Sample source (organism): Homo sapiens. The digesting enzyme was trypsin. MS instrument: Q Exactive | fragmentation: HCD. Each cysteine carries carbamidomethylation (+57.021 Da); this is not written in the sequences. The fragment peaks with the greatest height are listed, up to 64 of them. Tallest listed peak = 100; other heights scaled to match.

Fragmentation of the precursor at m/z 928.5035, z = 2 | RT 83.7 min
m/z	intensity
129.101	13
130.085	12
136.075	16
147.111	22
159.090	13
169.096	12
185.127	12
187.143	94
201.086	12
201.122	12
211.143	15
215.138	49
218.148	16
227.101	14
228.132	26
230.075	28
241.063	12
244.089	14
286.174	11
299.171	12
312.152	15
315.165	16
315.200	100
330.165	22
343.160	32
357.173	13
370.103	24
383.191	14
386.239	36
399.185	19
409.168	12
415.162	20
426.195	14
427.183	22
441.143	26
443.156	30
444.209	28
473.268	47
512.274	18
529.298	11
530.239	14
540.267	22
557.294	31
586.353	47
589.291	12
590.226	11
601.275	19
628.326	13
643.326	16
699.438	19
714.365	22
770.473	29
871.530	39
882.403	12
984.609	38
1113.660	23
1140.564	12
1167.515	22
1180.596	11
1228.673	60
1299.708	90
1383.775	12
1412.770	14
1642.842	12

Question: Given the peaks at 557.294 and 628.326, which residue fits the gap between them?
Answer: Spacing 71.032 -> alanine (A), residue mass 71.037.

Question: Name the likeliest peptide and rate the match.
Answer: TLDNLADELTAILSAPAK
Confidence: 0.99
Next best: none

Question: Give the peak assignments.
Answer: {"129.101": "y1-H2O", "130.085": "y1-NH3", "147.111": "y1", "169.096": "internal AP", "185.127": "internal LA", "187.143": "a2", "201.122": "y2-NH3", "215.138": "b2", "218.148": "y2", "228.132": "internal NL", "230.075": "internal DN", "286.174": "internal LTA", "299.171": "internal NLA", "312.152": "b3-H2O", "315.200": "y3", "330.165": "b3", "343.160": "internal LDN", "386.239": "y4", "426.195": "b4-H2O", "427.183": "b4-NH3", "444.209": "b4", "473.268": "y5", "529.298": "a5", "540.267": "b5-NH3", "557.294": "b5", "586.353": "y6", "628.326": "b6", "699.438": "y7", "770.473": "y8", "871.530": "y9", "984.609": "y10", "1113.660": "y11", "1228.673": "y12", "1299.708": "y13"}